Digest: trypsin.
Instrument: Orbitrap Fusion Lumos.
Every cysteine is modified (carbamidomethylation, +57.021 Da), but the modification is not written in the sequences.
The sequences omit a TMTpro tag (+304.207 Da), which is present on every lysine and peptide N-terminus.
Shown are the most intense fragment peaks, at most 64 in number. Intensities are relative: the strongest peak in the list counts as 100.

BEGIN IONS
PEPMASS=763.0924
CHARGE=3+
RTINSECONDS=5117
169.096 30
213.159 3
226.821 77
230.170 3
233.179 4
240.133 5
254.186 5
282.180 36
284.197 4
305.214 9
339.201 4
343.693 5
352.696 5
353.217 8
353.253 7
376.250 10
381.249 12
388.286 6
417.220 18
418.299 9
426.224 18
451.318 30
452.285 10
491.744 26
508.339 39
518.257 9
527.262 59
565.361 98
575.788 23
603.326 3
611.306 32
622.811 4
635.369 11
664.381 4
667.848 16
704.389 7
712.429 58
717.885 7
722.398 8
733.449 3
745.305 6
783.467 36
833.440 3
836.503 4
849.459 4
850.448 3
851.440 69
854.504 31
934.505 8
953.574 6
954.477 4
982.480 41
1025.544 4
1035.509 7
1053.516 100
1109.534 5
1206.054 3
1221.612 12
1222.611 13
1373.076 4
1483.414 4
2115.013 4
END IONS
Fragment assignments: 451.318: y1+ | 508.339: y2+ | 565.361: y3+ | 712.429: y4+ | 783.467: y5+ | 854.504: y6+ | 953.574: y7+ | 376.250: b1+ | 635.369: b4+ | 722.398: b5+ | 851.440: b6+ | 982.480: b7+ | 1053.516: b8+ | 1221.612: b10+ | 704.389: b5-H2O+ | 1035.509: b8-H2O+ | 169.096: internal AP | 213.159: internal LV | 240.133: internal APA | 282.180: internal PAL | 284.197: internal ALV | 353.217: internal APAL | 381.249: internal PALV | 452.285: internal PALVA | 305.214: cleaved tag | 1222.611: b10+ M+1
Peptide matches:
1. ATGTSEMAPALVAAFGGK | 0.99
Modified residues: only the fixed ones | Formula: C89[13C]14H169N21[15N]4O30S | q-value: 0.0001 | Neutral mass: 2286.255 Da | Residues whose order the peaks leave open: T2-T4, P9-A10